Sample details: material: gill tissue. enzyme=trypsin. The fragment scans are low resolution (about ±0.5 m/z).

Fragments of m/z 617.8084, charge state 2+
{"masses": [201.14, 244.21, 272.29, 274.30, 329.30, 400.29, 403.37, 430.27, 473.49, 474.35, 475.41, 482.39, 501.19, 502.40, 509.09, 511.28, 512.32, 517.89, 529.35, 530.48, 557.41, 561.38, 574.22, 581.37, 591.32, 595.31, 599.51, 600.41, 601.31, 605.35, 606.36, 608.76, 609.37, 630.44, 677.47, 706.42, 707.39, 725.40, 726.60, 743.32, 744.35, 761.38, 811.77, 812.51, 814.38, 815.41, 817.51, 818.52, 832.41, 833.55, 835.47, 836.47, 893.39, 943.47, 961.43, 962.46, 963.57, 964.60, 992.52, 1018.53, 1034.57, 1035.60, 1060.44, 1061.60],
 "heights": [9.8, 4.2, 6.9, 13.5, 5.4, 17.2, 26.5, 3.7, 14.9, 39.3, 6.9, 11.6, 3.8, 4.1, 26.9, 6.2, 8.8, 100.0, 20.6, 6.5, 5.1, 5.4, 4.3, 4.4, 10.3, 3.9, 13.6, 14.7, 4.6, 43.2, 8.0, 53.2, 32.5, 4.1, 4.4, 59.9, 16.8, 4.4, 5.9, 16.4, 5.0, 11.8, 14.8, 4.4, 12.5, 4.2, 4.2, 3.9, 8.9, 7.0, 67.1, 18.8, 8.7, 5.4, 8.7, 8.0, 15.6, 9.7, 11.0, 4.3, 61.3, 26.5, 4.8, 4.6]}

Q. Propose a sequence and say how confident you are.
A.
* SIAQETMAEVR: 0.99

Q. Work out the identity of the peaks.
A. b2+ = 201.14; a3+ = 244.21; b3+ = 272.29; y2+ = 274.30; b4+ = 400.29; y3+ = 403.37; y8-H2O++ = 473.49; y4+ = 474.35; y4+ isotope = 475.41; y8++ = 482.39; b5-H2O+ = 511.28; b5-NH3+ = 512.32; y9++ = 517.89; b5+ = 529.35; b5+ isotope = 530.48; y5+ = 605.35; y5+ isotope = 606.36; p-H2O++ = 608.76; b6+ = 630.44; y6+ = 706.42; y6+ isotope = 707.39; b7-H2O+ = 743.32; b7+ = 761.38; b8-H2O+ = 814.38; y7-H2O+ = 817.51; b8+ = 832.41; y7+ = 835.47; y7+ isotope = 836.47; b9-H2O+ = 943.47; b9+ = 961.43; y8+ = 963.57; y8+ isotope = 964.60; y9+ = 1034.57; y9+ isotope = 1035.60; b10+ = 1060.44